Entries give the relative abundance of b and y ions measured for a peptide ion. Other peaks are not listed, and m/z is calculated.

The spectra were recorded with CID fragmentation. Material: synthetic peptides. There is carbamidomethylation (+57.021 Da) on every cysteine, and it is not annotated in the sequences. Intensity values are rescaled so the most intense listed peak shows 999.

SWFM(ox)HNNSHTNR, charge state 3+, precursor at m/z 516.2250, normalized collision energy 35
175.119	13	y1
264.138	11	y4²⁺
274.119	177	b2
289.162	12	y2
307.654	14	y5²⁺
353.144	2	b5²⁺
390.210	57	y3
410.166	3	b6²⁺
421.187	62	b3
421.697	62	y7²⁺
467.187	15	b7²⁺
490.226	141	y8²⁺
510.703	74	b8²⁺
527.268	56	y4
563.744	160	y9²⁺
568.222	14	b4
579.233	25	b9²⁺
614.300	24	y5
629.757	66	b10²⁺
637.278	999	y10²⁺
686.778	7	b11²⁺
705.281	15	b5
728.343	16	y6
730.318	13	y11²⁺
819.324	8	b6
842.386	18	y7
933.367	10	b7
979.445	13	y8
1020.399	7	b8

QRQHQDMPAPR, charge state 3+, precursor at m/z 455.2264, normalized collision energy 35
143.087	6	b2²⁺
172.108	3	y3²⁺
175.119	51	y1
207.116	12	b3²⁺
220.634	71	y4²⁺
272.172	68	y2
275.646	63	b4²⁺
285.167	37	b2
286.155	18	y5²⁺
339.675	257	b5²⁺
343.209	53	y3
343.668	53	y6²⁺
397.189	735	b6²⁺
407.697	143	y7²⁺
413.226	62	b3
440.262	999	y4
462.709	157	b7²⁺
476.227	43	y8²⁺
511.235	11	b8²⁺
540.256	129	y9²⁺
546.754	99	b9²⁺
550.284	264	b4
571.302	292	y5
595.280	85	b10²⁺
618.307	67	y10²⁺
678.343	4	b5
686.329	182	y6
793.370	19	b6
814.388	34	y7
924.410	22	b7

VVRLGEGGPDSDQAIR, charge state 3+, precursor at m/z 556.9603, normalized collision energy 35
175.119	73	y1
178.126	1	b3²⁺
180.124	1	y3²⁺
199.144	32	b2
244.153	8	y4²⁺
263.179	6	b5²⁺
288.203	91	y2
301.666	8	y5²⁺
327.700	14	b6²⁺
345.182	25	y6²⁺
355.245	88	b3
356.211	28	b7²⁺
359.240	113	y3
384.722	77	b8²⁺
402.696	2	y7²⁺
433.248	55	b9²⁺
451.222	999	y8²⁺
468.329	40	b4
479.733	142	y9²⁺
487.299	134	y4
490.762	170	b10²⁺
508.244	148	y10²⁺
525.351	137	b5
534.278	110	b11²⁺
572.765	10	y11²⁺
591.791	147	b12²⁺
601.276	34	y12²⁺
602.326	184	y5
654.393	138	b6
655.820	117	b13²⁺
657.818	124	y13²⁺
689.358	227	y6
691.339	183	b14²⁺
711.415	101	b7
735.868	348	y14²⁺
747.881	250	b15²⁺
768.436	548	b8
785.403	41	y15²⁺
804.385	86	y7
865.489	2	b9
901.437	87	y8
958.459	9	y9
980.516	23	b10
1015.480	13	y10
1067.548	7	b11
1182.575	4	b12
1201.544	1	y12
1310.634	1	b13
1381.671	1	b14

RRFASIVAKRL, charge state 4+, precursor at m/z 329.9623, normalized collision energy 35
132.102	21	y1
154.097	1	b3³⁺
157.108	30	b2²⁺
206.787	39	b5³⁺
208.653	20	y3²⁺
230.643	14	b3²⁺
233.834	6	y6³⁺
244.171	122	y4²⁺
244.482	122	b6³⁺
262.845	3	y7³⁺
266.161	13	b4²⁺
277.505	2	b7³⁺
286.524	15	y8³⁺
288.203	83	y2
293.705	87	y5²⁺
309.677	221	b5²⁺
313.210	18	b2
335.547	5	y9³⁺
343.882	1	b9³⁺
350.247	10	y6²⁺
366.219	999	b6²⁺
387.580	14	y10³⁺
393.763	43	y7²⁺
395.916	35	b10³⁺
415.753	796	b7²⁺
416.298	796	y3
429.282	65	y8²⁺
451.272	102	b8²⁺
460.278	5	b3
487.335	550	y4
502.816	27	y9²⁺
515.319	22	b9²⁺
531.315	2	b4
580.867	1	y10²⁺
586.404	37	y5
593.370	1	b10²⁺
618.347	4	b5
699.488	1	y6
731.431	2	b6
786.520	2	y7

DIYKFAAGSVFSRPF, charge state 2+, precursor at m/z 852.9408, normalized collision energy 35
263.139	41	y2
392.182	85	b3
405.213	8	b7²⁺
419.240	76	y3
420.224	20	y7²⁺
477.240	4	b9²⁺
484.253	3	y9²⁺
506.272	155	y4
520.277	63	b4
593.306	6	y11²⁺
600.308	6	b11²⁺
653.341	327	y5
657.354	208	y12²⁺
667.345	263	b5
721.875	696	b13²⁺
738.382	445	b6
738.885	445	y13²⁺
752.409	158	y6
770.401	80	b14²⁺
795.427	279	y14²⁺
809.419	277	b7
839.441	127	y7
866.441	29	b8
896.462	887	y8
953.473	37	b9
967.500	693	y9
1038.537	861	y10
1052.541	84	b10
1185.605	999	y11
1199.609	50	b11
1286.642	39	b12
1313.700	80	y12
1442.743	114	b13
1476.763	15	y13

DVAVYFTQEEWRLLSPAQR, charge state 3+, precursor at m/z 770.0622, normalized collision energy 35
215.103	1	b2
279.653	1	y5²⁺
286.140	79	b3
303.178	1	y2
374.215	6	y3
385.208	87	b4
392.737	2	y7²⁺
471.267	323	y4
548.271	58	b5
558.299	587	y5
563.828	56	y9²⁺
628.349	41	y10²⁺
671.383	120	y6
692.870	68	y11²⁺
695.340	60	b6
756.900	69	y12²⁺
762.859	17	b12²⁺
784.468	43	y7
796.388	31	b7
807.423	144	y13²⁺
819.402	400	b13²⁺
875.944	521	b14²⁺
880.958	322	y14²⁺
919.460	399	b15²⁺
924.446	17	b8
940.569	4	y8
962.489	999	y15²⁺
967.986	10	b16²⁺
1003.505	26	b17²⁺
1012.023	196	y16²⁺
1047.542	294	y17²⁺
1053.489	21	b9
1067.534	25	b18²⁺
1097.076	3	y18²⁺
1126.648	5	y9
1182.531	31	b10
1255.691	2	y10
1368.611	31	b11
1524.712	5	b12
1637.796	5	b13
1750.880	3	b14
1837.912	4	b15

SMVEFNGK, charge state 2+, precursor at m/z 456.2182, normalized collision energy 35
147.113	18	y1
204.134	13	y2
219.080	343	b2
233.126	1	y4²⁺
318.148	127	b3
318.177	127	y3
347.182	103	y6²⁺
412.702	41	y7²⁺
447.191	298	b4
465.246	101	y4
594.259	380	b5
594.288	380	y5
693.357	999	y6
708.302	12	b6
765.324	12	b7
824.397	3	y7